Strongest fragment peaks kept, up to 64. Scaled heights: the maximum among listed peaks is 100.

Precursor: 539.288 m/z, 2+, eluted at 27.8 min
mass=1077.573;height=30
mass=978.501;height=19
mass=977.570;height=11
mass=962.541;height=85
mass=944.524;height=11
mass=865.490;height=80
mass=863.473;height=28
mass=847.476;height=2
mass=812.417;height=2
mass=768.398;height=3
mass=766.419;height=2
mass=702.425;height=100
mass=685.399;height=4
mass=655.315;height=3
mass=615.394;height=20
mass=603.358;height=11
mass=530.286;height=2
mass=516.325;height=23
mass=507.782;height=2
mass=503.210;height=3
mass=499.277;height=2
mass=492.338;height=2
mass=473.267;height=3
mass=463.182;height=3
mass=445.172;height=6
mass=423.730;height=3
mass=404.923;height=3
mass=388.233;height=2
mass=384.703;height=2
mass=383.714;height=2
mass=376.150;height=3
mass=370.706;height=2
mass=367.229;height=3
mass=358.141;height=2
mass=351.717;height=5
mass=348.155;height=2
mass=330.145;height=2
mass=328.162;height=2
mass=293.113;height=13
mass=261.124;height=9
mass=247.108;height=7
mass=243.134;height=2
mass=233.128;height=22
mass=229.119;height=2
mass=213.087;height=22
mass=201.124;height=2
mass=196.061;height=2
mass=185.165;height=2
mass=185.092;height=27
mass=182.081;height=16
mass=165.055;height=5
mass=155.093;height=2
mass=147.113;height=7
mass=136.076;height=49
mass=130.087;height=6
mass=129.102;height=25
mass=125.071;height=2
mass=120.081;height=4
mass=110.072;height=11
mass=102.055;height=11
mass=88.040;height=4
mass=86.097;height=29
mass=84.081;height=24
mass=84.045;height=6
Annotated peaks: [(84.081, "imm(K-NH3)"), (88.040, "a_1"), (136.076, "imm(Y)"), (185.092, "a_2"), (213.087, "b_2"), (233.128, "internal-PY-CO"), (261.124, "internal-PY"), (348.155, "a_3"), (351.717, "y_6^2"), (358.141, "b_3-H2O"), (376.150, "b_3"), (388.233, "y_3"), (423.730, "b_7^2"), (445.172, "b_4-H2O"), (463.182, "b_4"), (516.325, "y_4"), (530.286, "parent-H2O^2"), (615.394, "y_5"), (685.399, "y_6-NH3"), (702.425, "y_6"), (847.476, "y_7-H2O"), (865.490, "y_7"), (944.524, "y_8-H2O"), (962.541, "y_8"), (1077.573, "parent")]
Likeliest peptide: DPYSVKRNV
Confidence in the match: confident
Modifications: none | Explained intensity: 67% | Backbone bonds with an ion: 7 of 8 | Organism: Homo sapiens | Neutral mass: 1076.561 Da | Order not fixed by the main ion series: N8-V9

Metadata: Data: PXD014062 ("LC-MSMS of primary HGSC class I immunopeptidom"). The sample originates from Homo sapiens. Sample details: material: ovarian tumor tissue; clinical group: high-grade serous ovarian carcinoma; extract: MHC class I immunoprecipitated peptides (W6/32). Digestion: none; peptides measured without protease treatment. The peptides were measured on Q Exactive HF.